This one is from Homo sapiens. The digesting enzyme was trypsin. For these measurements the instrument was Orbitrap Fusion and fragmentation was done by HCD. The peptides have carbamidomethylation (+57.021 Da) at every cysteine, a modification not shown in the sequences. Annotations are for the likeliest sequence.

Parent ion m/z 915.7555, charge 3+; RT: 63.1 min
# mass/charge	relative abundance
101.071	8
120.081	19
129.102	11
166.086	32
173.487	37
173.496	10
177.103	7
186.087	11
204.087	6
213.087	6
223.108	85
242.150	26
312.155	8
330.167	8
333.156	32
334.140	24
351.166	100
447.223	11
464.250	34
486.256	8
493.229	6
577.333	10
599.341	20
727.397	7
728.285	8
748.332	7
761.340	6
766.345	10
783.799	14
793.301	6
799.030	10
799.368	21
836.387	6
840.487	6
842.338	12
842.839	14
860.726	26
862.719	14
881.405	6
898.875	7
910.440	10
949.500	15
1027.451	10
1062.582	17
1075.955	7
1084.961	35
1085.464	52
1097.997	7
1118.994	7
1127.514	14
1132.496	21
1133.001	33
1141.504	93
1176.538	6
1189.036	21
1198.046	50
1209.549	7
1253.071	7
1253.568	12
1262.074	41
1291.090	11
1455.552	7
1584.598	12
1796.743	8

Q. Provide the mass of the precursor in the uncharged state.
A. The m/z less the proton mass (1.00728), all multiplied by 3, is 2744.245 Da.

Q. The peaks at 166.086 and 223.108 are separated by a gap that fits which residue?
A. The residue matching the gap of 57.022 is glycine (G), residue mass 57.021.

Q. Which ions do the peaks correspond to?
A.
166.086  y1
223.108  y2
351.166  y3
464.250  y4
577.333  y5
949.500  y8
1062.582  y9
330.167  b3
493.229  b4
766.345  b6
1455.552  b12
1584.598  b13
1796.743  b15
1027.451  b17²⁺
1084.961  b18²⁺
1141.504  b19²⁺
1198.046  b20²⁺
1262.074  b21²⁺
333.156  y3-H2O
334.140  y3-NH3
447.223  y4-NH3
213.087  b2-H2O
312.155  b3-H2O
748.332  b6-H2O
1075.955  b18-H2O²⁺
1132.496  b19-H2O²⁺
1133.001  b19-NH3²⁺
1189.036  b20-H2O²⁺
1253.071  b21-H2O²⁺
1253.568  b21-NH3²⁺
186.087  internal QG
242.150  internal IQ
486.256  internal LKED
101.071  immonium Q
120.081  immonium F
1085.464  b18²⁺+i

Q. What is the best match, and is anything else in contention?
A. {"ETVYCLNDDDETEVLKEDIIQGF": 0.99}